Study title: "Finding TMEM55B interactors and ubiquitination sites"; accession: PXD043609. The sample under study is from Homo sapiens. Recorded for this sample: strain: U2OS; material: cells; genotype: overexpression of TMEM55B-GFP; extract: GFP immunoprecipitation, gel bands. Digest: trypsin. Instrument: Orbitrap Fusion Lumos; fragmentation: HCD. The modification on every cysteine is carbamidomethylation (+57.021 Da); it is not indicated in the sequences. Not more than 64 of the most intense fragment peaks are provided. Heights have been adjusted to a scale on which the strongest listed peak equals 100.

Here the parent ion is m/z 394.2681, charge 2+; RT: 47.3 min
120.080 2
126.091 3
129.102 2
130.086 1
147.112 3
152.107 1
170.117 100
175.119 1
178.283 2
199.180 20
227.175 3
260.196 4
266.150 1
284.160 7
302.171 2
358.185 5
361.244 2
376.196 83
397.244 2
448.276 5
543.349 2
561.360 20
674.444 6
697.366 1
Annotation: 147.112 y1 +K | 260.196 y2 +L | 361.244 y3 +T | 448.276 y4 +S | 561.360 y5 +L | 674.444 y6 +I | 227.175 b2 +LI | 129.102 y1-H2O | 130.086 y1-NH3 | 543.349 y5-H2O | 199.180 a2 | 284.160 int(LST-H2O) | 302.171 int(LST)
First choice: LILSTLK
Confidence: 0.50
Other contenders: ILLSTLK 0.50
Precursor neutral mass: 786.522 Da